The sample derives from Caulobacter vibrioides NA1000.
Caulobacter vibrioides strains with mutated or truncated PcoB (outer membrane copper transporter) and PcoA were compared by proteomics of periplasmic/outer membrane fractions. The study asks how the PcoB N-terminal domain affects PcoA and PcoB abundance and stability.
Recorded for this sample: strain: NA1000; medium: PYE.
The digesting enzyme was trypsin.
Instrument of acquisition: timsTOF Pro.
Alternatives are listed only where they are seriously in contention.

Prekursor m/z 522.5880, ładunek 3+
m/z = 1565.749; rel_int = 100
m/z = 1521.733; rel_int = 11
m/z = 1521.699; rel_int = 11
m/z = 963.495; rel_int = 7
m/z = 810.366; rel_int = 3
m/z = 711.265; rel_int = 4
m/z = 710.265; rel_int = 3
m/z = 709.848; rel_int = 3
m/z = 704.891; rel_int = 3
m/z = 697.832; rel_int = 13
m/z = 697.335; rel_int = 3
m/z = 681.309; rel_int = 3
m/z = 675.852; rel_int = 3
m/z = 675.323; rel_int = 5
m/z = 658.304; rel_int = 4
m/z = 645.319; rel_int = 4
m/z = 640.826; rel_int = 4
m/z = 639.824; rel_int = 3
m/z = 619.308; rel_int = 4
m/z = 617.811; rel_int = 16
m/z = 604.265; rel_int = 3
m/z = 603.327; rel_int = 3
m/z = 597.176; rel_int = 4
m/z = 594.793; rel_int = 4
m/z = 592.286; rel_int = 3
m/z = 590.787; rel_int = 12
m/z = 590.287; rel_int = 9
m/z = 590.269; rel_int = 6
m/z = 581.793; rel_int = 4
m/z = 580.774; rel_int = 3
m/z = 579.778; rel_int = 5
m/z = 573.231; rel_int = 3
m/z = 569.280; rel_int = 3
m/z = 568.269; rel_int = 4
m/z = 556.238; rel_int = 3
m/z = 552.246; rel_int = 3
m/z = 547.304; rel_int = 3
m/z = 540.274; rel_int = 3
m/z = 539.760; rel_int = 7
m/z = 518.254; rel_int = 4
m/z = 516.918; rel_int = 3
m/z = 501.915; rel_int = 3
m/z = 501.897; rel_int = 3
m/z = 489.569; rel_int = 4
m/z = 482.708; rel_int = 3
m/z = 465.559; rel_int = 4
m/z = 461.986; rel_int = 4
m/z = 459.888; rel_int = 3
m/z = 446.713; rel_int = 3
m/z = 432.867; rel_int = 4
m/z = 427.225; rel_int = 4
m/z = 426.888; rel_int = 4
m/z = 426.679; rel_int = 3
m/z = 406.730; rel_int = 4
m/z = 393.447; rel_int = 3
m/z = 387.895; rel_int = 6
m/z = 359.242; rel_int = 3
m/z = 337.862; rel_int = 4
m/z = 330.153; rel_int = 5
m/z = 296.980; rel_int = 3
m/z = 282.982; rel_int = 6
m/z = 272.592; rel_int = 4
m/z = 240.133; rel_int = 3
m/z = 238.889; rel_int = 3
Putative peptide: TADVTDLPLQDALR with a calcium ion in place of two protons (+37.947 Da) (unlocalised) [about even, 40%]
Observed mass: 1564.742 Da
Peak labels:
1565.749,precursor+
590.787,y10++ isotope
590.287,y10++
539.760,y9++
406.730,y7++
359.242,y3+
516.918,precursor-NH3+++
639.824,y11++
697.335,y12++